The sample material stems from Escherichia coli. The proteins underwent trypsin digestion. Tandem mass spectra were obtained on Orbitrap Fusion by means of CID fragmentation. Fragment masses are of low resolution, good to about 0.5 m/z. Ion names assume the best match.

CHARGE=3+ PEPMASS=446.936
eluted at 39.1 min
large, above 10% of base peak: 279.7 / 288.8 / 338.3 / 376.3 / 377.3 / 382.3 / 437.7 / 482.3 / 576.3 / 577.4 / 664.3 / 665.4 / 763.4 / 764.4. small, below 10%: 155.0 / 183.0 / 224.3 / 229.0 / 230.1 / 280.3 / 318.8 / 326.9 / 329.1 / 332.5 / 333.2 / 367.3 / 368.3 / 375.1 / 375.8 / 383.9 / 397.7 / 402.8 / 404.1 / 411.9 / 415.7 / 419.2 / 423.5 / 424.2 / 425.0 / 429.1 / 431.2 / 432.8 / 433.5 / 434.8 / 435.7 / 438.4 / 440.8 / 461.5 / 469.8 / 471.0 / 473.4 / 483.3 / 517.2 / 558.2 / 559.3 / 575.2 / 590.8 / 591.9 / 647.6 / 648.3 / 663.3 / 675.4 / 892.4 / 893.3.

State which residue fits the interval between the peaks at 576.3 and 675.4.
The gap equals 99.1 and corresponds to valine (V), which has a residue mass of 99.1.

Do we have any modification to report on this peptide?
Yes, as follows: a TMT 6/10/11-plex tag on the N-terminus and a TMT 6/10/11-plex tag on K7.

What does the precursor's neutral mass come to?
Take the m/z, subtract 1.00728, multiply what remains by 3, and you get 1337.786 Da.

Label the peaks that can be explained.
  288.8 y3++
  338.3 y4++
  376.3 y1
  377.3 y1 M+1
  382.3 b4++
  411.9 y5++
  437.7 b5-H2O++
  482.3 b6++
  517.2 b2
  576.3 y3
  577.4 y3 M+1
  664.3 b3
  665.4 b3 M+1
  675.4 y4
  763.4 b4
  764.4 b4 M+1
  892.4 b5
  893.3 b5 M+1

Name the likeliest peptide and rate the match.
[TMT6plex]-TWFVEAK[TMT6plex] (confidence 0.98)